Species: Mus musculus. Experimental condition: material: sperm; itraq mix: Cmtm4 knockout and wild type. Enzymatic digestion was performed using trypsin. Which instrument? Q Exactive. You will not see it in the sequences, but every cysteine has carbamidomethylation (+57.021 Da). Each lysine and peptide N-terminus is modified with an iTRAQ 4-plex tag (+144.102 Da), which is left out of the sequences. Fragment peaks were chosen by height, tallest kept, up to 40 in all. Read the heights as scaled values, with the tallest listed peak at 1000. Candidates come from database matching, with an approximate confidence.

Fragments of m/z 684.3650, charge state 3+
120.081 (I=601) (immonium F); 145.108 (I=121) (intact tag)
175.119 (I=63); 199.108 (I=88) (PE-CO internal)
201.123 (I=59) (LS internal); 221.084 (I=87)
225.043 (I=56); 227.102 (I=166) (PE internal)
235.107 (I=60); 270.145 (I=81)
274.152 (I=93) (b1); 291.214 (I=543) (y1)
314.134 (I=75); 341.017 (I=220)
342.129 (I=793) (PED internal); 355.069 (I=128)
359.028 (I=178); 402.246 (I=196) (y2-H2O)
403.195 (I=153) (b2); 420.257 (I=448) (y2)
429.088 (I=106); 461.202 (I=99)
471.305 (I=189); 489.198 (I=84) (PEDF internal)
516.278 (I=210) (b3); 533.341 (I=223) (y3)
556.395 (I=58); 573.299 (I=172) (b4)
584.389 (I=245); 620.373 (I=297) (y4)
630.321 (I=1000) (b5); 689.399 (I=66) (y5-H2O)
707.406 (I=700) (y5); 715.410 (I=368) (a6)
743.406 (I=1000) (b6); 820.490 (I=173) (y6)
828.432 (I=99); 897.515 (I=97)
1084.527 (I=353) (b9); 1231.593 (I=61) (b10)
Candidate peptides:
- EELGGLPEDFLSSLEK - 99%
Elemental formula: C86[13C]6H147N19[15N]2O31
Theoretical neutral mass: 2050.0714 Da
Error: +0.9 ppm
Backbone bonds with an ion: 13 of 15
Source protein: Thimet oligopeptidase (Thop1, Q8C1A5)
Residues whose order the peaks leave open: P7-D9